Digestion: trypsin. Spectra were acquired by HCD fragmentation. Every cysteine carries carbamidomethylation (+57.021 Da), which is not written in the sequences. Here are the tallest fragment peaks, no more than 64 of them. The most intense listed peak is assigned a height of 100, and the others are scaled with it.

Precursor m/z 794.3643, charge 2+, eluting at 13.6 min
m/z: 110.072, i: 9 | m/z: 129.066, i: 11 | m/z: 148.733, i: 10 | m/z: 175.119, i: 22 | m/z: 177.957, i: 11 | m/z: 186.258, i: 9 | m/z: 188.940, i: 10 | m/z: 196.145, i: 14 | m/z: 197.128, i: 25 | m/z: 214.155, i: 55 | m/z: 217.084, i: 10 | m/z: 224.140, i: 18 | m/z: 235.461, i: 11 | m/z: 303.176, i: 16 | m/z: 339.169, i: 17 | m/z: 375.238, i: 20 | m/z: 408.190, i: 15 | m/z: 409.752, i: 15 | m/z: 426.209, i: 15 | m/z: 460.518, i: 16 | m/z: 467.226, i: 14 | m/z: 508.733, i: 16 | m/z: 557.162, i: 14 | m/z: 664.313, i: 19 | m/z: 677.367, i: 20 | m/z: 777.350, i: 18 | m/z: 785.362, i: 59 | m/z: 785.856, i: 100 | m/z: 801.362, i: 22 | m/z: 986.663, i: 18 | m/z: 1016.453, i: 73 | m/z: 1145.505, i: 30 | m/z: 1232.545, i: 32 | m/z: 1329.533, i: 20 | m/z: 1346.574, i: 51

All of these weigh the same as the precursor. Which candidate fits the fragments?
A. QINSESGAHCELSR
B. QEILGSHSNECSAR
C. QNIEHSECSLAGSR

A; QINSESGAHCELSR. b and y ions matched: 9 for A, 1 for B and 2 for C.

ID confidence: 99%
Matched peaks: 110.072 immonium H; 129.066 GA internal; 175.119 y1; 214.155 a2; 217.084 SE internal; 224.140 b2-H2O; 339.169 b3-NH3; 375.238 y3; 508.733 y9²⁺; 664.313 y5; 785.362 prec-H2O²⁺; 785.856 prec-NH3²⁺; 801.362 y6; 1016.453 y9; 1145.505 y10; 1232.545 y11; 1329.533 y12-NH3; 1346.574 y12